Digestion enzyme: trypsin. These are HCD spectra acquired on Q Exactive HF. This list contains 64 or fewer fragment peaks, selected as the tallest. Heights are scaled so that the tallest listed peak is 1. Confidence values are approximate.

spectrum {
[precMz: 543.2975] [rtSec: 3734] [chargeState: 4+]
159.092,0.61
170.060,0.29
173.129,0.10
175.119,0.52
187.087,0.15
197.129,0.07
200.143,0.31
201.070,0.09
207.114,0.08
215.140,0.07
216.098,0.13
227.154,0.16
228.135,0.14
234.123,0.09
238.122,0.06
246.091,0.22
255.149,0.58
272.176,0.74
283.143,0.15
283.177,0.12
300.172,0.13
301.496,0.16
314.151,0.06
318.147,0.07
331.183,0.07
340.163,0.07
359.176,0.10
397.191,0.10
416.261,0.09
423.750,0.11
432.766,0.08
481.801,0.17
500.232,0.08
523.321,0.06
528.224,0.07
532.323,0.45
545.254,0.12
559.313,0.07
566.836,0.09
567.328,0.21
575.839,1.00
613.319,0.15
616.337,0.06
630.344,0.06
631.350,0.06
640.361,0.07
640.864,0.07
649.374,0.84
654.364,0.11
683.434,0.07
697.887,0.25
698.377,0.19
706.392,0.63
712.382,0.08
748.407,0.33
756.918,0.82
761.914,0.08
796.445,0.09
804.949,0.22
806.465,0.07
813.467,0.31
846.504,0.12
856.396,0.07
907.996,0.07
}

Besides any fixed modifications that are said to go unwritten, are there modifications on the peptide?
The answer is no.

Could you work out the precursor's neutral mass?
2169.161 Da, the result of (m/z minus 1.00728) times 4.

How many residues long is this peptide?
It has 18 residues.

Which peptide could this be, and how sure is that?
#1 WLGGMLTNFSTVYKRLQR (99%)

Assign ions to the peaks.
  575.839 y9(2+)
  649.374 y10(2+)
  756.918 y12(2+)
  272.176 a2
  706.392 y11(2+)
  159.092 imm. W
  175.119 y1
  532.323 y8(2+)
  748.407 y12-NH3(2+)
  813.467 y13(2+)
  697.887 y11-NH3(2+)
  804.949 y13-NH3(2+)
  246.091 internal GGM
  567.328 y9-NH3(2+)
  481.801 y7(2+)
  228.135 internal LGG
  300.172 b2
  216.098 internal TN
  545.254 b5
  846.504 y6-NH3
  423.750 y6-NH3(2+)
  359.176 internal LGGM
  416.261 y3
  566.836 y9-H2O(2+)
  640.864 y10-NH3(2+)
  856.396 b8-NH3
  683.434 y5-NH3
  197.129 internal LT-H2O
  215.140 internal LT
  640.361 y10-H2O(2+)
  523.321 y8-H2O(2+)

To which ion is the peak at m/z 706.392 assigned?
Ion y11(2+) is the peak at m/z 706.392: the last 11 residues (NFSTVYKRLQR), charge 2+.

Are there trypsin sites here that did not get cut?
2 skipped, after K14 and R15.